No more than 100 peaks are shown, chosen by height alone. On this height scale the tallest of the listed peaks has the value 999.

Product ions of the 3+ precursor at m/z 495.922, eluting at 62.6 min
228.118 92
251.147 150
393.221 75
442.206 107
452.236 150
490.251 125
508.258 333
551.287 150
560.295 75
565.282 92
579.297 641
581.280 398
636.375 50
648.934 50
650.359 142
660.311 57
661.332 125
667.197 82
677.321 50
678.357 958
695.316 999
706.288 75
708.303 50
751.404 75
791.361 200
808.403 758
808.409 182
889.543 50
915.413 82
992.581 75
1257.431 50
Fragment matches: 251.147 [b2] | 393.221 [b4] | 452.236 [y3] | 490.251 [parent-NH3+++] | 508.258 [b5] | 579.297 [b6] | 581.280 [y4] | 678.357 [b7] | 695.316 [y5] | 791.361 [y6-NH3] | 808.403 [y6]
Proposed peptide: HLAADAVINENYR - 0.99
Theoretical neutral mass: 1484.7372 Da; Explained intensity: 74%; Measured neutral mass: 1484.744 Da; Order taken from the database: H1-L2, N11-R13

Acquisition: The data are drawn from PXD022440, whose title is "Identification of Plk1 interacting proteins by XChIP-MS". The sample was sourced from Xenopus laevis. The study asks which chromatin-bound and nuclear proteins interact with Polo-like kinase 1 during unperturbed DNA replication in Xenopus egg extracts. Sperm nuclei replicated in extract for 15 or 60 minutes were cross-linked, their chromatin was sheared, and it was immunoprecipitated with anti-Plk1 or pre-immune control serum before shotgun proteomics. Sample details: material: chromatin immunoprecipitate from sperm nuclei replicated in egg extract; extract: formaldehyde cross-linked chromatin immunoprecipitation, in-gel tryptic digest. Peptides were produced with trypsin as the protease. Source instrument: TripleTOF 4600.